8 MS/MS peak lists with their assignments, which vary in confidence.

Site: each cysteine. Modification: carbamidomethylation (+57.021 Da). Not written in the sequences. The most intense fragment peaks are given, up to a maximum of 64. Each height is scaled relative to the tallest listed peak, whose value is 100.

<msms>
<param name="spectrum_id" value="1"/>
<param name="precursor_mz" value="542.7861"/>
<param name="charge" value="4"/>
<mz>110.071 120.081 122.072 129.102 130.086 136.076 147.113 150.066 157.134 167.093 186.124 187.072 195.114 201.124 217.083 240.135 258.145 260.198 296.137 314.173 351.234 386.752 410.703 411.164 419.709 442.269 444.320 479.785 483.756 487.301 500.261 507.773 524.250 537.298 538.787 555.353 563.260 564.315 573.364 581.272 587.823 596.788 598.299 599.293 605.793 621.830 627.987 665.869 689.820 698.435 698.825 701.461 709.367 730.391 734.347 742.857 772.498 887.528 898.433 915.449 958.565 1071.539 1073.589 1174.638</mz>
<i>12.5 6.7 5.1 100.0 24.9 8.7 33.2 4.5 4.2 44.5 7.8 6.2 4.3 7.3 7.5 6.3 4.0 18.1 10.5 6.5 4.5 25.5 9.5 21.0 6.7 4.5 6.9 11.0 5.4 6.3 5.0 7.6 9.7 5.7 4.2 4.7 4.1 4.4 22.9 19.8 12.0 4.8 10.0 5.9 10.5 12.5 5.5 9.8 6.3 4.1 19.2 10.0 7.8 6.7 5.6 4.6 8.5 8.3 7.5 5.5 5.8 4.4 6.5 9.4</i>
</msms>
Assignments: no assignments
First choice: unknown

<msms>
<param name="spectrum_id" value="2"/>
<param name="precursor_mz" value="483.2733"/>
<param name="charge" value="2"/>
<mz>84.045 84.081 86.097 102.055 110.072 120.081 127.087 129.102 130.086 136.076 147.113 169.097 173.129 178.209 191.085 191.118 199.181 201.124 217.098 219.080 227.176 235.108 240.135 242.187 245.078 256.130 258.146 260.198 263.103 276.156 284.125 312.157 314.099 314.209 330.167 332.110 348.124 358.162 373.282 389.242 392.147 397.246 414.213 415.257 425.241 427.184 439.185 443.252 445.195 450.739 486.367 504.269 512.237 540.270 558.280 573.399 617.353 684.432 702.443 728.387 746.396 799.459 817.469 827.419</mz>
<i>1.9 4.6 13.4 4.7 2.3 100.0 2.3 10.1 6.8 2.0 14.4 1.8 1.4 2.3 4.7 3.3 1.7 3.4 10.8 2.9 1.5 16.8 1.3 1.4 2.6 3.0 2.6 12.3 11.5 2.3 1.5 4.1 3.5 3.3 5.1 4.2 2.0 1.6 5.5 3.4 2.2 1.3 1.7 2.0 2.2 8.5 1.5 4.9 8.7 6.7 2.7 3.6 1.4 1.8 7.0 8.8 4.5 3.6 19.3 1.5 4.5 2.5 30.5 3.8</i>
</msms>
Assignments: no assignments
First choice: no peptide assigned

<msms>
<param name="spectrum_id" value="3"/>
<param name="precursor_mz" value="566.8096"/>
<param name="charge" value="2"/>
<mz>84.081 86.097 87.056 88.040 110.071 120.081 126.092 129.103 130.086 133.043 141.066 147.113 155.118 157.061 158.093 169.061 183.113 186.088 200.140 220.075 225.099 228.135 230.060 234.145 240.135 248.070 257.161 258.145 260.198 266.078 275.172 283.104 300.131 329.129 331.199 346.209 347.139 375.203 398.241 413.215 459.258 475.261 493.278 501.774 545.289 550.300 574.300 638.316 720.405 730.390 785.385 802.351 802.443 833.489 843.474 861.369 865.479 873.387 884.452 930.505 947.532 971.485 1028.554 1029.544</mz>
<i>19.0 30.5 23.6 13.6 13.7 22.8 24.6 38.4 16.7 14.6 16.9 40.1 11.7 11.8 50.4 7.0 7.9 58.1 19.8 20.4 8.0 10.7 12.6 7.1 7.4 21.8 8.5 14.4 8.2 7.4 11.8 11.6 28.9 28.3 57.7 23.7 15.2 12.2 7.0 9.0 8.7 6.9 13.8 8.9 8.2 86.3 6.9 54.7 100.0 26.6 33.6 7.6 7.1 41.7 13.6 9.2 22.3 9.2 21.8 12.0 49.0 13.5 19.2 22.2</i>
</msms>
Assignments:
- y1, 147.113
- y2, 275.172
- y3, 346.209
- y4, 493.278
- y5, 550.300
- y6, 720.405
- y7, 833.489
- y8, 947.532
- b2, 186.088
- b3, 300.131
- b4, 413.215
- y1-H2O, 129.103
- y1-NH3, 130.086
- y2-H2O, 257.161
- y2-NH3, 258.145
- y4-H2O, 475.261
- y8-NH3, 930.505
- b2-NH3, 169.061
- b3-NH3, 283.104
- a1, 87.056
- a2, 158.093
- internal-NI-CO, 200.140
- internal-NI, 228.135
- internal-K(+42.01)GF, 375.203
- internal-NIK(+42.01), 398.241
- imm. K-NH3, 84.081
- imm. L/I, 86.097
- imm. F, 120.081
- imm. K(ac)-NH3, 126.092
First choice: NANIK(+42.01)GFAQK
Reliability: high

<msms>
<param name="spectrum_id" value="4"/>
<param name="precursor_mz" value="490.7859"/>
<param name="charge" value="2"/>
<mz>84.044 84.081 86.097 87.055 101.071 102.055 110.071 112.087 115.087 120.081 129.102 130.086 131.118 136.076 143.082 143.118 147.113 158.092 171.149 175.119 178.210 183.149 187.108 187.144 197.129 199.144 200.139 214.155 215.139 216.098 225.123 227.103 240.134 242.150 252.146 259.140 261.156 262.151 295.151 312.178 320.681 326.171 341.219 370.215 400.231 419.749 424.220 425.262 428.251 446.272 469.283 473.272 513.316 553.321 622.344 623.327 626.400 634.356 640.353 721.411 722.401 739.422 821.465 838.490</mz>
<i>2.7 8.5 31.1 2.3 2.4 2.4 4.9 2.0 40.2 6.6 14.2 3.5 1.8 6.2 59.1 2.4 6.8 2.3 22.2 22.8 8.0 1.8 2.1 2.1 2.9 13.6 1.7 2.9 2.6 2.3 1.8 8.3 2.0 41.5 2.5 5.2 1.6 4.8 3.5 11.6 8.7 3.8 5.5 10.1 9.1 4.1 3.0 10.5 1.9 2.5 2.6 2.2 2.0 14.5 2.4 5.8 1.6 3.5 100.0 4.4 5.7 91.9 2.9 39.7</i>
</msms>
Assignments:
- y1, 175.119
- y2, 312.178
- y3, 425.262
- y4, 553.321
- y5, 640.353
- y5 2+, 320.681
- y6, 739.422
- y6 2+, 370.215
- y7, 838.490
- y7 2+, 419.749
- y1-NH3, 158.092
- y2-NH3, 295.151
- y5-H2O, 622.344
- y5-NH3, 623.327
- y6-H2O, 721.411
- y6-NH3, 722.401
- y7-NH3, 821.465
- internal-VV-CO, 171.149
- internal-VS, 187.108
- internal-VV, 199.144
- internal-QI-CO, 214.155
- internal-SQ, 216.098
- internal-QI, 242.150
- internal-VSQI, 428.251
- imm. Q-NH3, 84.044
- imm. L/I, 86.097
- imm. Q, 101.071
- imm. H, 110.071
- imm. R-NH3, 112.087
First choice: (+42.01)-VVVSQIHR via the M+1 peak
Reliability: fairly high

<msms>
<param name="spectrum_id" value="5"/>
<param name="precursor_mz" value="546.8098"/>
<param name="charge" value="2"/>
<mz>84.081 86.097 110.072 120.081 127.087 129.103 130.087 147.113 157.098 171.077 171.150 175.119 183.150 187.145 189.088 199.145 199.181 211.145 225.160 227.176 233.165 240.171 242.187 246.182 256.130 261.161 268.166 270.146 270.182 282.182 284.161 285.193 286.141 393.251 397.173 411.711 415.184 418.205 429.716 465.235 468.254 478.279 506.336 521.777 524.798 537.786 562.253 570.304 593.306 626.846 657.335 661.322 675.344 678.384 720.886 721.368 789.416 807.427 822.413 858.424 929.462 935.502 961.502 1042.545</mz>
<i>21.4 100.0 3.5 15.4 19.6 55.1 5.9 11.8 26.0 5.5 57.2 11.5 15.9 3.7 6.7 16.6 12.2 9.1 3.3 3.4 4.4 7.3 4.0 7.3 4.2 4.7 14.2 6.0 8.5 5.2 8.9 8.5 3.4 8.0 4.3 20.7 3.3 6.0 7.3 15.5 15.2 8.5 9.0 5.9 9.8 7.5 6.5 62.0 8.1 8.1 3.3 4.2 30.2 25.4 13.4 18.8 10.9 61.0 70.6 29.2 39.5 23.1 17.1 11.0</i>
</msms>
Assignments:
- y1, 147.113
- y2, 246.182
- y3, 393.251
- y4, 506.336
- y6, 678.384
- y7, 807.427
- y1-H2O, 129.103
- y1-NH3, 130.087
- y7-H2O, 789.416
- internal-GDL, 286.141
- internal-EGDL, 415.184
- imm. K-NH3, 84.081
- imm. L/I, 86.097
- imm. F, 120.081
First choice: (+42.01)-LKEGDLFVK via the M+2 peak
Reliability: fairly high

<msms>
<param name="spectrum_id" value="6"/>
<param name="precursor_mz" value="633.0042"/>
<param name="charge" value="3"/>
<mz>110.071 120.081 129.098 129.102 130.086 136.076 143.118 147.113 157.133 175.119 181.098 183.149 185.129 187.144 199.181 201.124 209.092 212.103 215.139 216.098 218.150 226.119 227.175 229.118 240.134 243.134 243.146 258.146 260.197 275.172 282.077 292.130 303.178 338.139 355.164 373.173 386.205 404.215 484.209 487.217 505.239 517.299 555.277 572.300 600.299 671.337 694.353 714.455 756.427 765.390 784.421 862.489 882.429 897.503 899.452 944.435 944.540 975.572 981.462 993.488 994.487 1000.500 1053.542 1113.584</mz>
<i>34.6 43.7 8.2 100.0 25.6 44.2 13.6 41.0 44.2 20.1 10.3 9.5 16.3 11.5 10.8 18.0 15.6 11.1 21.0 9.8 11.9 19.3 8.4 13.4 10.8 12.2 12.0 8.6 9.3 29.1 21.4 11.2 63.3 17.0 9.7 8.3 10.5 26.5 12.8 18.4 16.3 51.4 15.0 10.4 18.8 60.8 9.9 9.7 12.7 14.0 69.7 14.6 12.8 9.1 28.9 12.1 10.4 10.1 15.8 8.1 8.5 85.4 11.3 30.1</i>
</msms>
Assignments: no assignments
First choice: unknown

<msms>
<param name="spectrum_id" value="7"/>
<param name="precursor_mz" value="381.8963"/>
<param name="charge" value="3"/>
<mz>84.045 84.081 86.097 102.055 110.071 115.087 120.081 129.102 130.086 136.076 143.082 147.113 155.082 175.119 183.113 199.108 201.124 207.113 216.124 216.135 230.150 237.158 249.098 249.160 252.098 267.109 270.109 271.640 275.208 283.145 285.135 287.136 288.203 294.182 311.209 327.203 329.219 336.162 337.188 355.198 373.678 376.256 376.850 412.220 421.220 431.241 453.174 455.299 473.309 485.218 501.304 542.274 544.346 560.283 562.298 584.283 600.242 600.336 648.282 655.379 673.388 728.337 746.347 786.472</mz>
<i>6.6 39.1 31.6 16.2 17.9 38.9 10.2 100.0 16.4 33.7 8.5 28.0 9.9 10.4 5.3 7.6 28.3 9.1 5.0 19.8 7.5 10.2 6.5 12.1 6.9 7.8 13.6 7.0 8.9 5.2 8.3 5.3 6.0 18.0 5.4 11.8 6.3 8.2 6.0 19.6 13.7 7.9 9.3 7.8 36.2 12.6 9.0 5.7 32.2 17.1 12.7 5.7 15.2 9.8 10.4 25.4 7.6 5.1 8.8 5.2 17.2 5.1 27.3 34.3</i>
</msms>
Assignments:
- y1, 147.113
- y2, 275.208
- y3, 376.256
- y4, 473.309
- y4 2+, 237.158
- y5, 544.346
- y6, 673.388
- y7, 786.472
- y9 2+, 501.304
- y1-H2O, 129.102
- y1-NH3, 130.086
- y4-H2O, 455.299
- y6-H2O, 655.379
- a2, 201.124
- a3, 329.219
- internal-PTK, 327.203
- imm. E-H2O, 84.045
- imm. K-NH3, 84.081
- imm. L/I, 86.097
- imm. E, 102.055
First choice: (+42.01)-VSKLEAPTKK via the M+1 peak
Reliability: fairly high

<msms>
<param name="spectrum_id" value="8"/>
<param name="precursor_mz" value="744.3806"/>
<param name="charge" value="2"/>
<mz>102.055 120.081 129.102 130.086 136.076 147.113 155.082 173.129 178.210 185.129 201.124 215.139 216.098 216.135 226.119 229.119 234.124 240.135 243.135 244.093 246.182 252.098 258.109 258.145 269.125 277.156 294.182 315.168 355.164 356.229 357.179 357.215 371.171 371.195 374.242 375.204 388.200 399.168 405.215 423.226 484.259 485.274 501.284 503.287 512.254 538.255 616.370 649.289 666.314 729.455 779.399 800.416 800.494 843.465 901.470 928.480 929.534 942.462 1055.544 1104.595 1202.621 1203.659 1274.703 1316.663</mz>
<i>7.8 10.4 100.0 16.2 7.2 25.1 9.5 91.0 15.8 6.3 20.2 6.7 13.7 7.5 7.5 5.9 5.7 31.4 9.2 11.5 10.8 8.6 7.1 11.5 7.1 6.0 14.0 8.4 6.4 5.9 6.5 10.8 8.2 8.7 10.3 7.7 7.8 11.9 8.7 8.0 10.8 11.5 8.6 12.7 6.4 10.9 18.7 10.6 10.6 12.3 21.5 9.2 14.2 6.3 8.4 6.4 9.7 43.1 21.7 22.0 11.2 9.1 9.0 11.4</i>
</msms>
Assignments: no assignments
First choice: unassigned

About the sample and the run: The sample under study is from Borreliella burgdorferi. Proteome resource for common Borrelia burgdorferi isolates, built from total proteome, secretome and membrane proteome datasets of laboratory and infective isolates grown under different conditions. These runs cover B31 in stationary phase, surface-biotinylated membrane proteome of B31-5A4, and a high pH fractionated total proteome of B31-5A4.